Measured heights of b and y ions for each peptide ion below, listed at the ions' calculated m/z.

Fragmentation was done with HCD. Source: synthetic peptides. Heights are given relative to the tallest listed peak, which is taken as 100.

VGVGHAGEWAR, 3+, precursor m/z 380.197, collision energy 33
157.097	9	b2
175.119	47	y1
246.156	5	y2
413.701	26	y7++
432.235	21	y3
442.212	11	y8++
491.746	2	y9++
520.257	3	y10++
561.278	5	y4
618.299	52	y5
689.337	100	y6
826.395	7	y7
883.417	18	y8

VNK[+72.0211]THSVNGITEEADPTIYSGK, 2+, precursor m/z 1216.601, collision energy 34
204.134	18	y2
291.166	43	y3
414.235	14	b3
454.230	60	y4
567.314	9	y5
652.341	17	b5
739.373	22	b6
765.414	100	y7
834.397	8	b15++
838.442	9	b7
951.478	6	y9
952.485	12	b8
1009.506	10	b9
1122.590	19	b10
1481.723	7	b13
1667.787	27	b15

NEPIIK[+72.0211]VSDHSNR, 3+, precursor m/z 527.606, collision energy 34
175.119	66	y1
244.093	29	b2
257.130	7	y4++
289.162	5	y2
314.644	2	y5++
341.146	5	b3
358.160	6	y6++
376.194	18	y3
407.694	11	y7++
507.752	58	y8++
513.253	73	y4
564.294	85	y9++
620.836	27	y10++
628.280	19	y5
669.362	42	y11++
715.312	95	y6
814.380	100	y7
1014.496	71	y8
1127.580	61	y9
1240.664	6	y10

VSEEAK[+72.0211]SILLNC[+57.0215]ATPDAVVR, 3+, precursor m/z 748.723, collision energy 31
175.119	57	y1
274.187	17	y2
316.150	20	b3
328.690	17	y6++
358.677	6	b6++
373.256	2	y3
379.214	28	y7++
402.193	19	b7++
444.293	22	y4
445.193	5	b4
458.735	6	b8++
515.277	1	b9++
516.230	18	b5
559.320	25	y5
571.819	5	b10++
628.840	2	b11++
656.373	100	y6
664.853	18	y12++
716.346	22	b6
757.420	51	y7
803.378	1	b7
828.457	51	y8
864.969	2	y15++
916.462	10	b8
965.009	2	y17++
1029.546	5	b9
1142.630	6	b10
1215.615	4	y11
1328.699	58	y12